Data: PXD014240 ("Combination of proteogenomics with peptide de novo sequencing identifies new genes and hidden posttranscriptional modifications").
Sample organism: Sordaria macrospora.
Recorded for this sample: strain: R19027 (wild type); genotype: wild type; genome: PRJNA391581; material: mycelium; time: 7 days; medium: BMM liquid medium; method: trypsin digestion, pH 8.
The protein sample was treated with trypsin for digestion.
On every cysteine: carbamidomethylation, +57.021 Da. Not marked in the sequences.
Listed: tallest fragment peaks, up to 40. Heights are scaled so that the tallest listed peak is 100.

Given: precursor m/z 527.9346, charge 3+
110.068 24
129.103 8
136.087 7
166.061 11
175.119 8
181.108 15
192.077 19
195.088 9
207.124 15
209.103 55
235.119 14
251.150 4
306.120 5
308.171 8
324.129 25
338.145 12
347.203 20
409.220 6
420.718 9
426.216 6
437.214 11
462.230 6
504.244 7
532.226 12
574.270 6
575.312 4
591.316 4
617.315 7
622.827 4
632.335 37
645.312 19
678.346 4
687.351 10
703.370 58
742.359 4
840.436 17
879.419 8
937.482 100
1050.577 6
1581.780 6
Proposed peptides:
1. AHEGHLPHAGLDATR | 99%
Modified residues: none | Chemical formula: C67H104N24O21 | Calculated mass: 1580.7808 Da | Precursor mass error: +0.7 ppm | Cleavages seen: 11 of 14 | Protein match: Aminotransferase class I/classII large domain-containing protein (SMACR_07234, A0A8S8ZL35) | Organism: Sordaria macrospora | Precursor neutral mass: 1580.782 Da | Order taken from the database: A1-H2, G4-H5, A13-T14
Marked peaks:
  175.119 y_1
  181.108 a_2
  195.088 internal GH
  207.124 internal PH-28
  209.103 b_2
  235.119 internal PH
  251.150 internal HL
  306.120 internal HEG-18
  308.171 internal GHL
  324.129 internal HEG
  338.145 b_3
  347.203 y_3
  420.718 y_8^2
  437.214 internal EGHL
  462.230 y_4
  504.244 b_10^2
  532.226 b_5
  575.312 y_5
  617.315 a_6
  622.827 y_12^2
  632.335 y_6
  645.312 b_6
  678.346 y_13-18^2
  687.351 y_13^2
  703.370 y_7
  742.359 b_7
  840.436 y_8
  879.419 b_8
  937.482 y_9
  1050.577 y_10
  1581.780 precursor